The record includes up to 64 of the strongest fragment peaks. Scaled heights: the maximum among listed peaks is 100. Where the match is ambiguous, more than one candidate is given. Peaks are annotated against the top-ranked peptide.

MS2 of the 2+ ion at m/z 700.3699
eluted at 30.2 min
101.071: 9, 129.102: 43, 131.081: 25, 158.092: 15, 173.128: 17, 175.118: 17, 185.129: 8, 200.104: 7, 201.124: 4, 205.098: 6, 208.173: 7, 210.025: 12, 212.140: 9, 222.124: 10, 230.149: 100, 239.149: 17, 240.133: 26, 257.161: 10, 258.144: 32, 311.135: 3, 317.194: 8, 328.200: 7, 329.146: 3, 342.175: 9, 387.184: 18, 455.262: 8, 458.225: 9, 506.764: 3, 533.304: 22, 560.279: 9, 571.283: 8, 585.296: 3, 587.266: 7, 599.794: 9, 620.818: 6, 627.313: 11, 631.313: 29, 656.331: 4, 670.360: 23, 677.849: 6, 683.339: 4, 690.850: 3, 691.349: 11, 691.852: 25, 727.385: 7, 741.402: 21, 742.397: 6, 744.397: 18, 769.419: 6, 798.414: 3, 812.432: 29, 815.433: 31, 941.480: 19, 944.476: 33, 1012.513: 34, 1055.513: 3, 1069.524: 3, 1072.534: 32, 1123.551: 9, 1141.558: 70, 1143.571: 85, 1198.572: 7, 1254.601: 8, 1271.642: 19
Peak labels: 101.071: imm(Q) | 158.092: y1-NH3 | 175.118: y1 | 185.129: AI internal | 200.104: QA internal | 239.149: b2-H2O | 240.133: b2-NH3 | 257.161: b2 | 311.135: AQE-H2O internal | 317.194: y3 | 328.200: b3 | 329.146: AQE internal | 560.279: y5 | 585.296: b5 | 627.313: y12-H2O^2+ | 631.313: y6 | 656.331: b6 | 691.852: p-NH3^2+ | 744.397: y7 | 769.419: b7 | 798.414: y8-NH3 | 815.433: y8 | 944.476: y9 | 1055.513: y10-NH3 | 1072.534: y10 | 1143.571: y11 | 1254.601: y12-NH3
Proposed peptides:
#1 KQAQEAIANEAAR: 99%
Precursor mass error: +2.6 ppm; Backbone bonds with an ion: 9 of 12; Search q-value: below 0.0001; Source protein: Small ribosomal subunit protein uS2 (rpsB, A0A9R0NTT9); Protein's organism: Amycolatopsis mediterranei; Observed mass: 1398.725 Da

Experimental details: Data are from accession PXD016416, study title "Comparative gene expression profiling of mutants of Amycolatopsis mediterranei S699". Sample source (organism): Amycolatopsis mediterranei S699. Recorded for this sample: material: cells. The proteins were cleaved with trypsin. Tandem mass spectra were obtained on Q Exactive.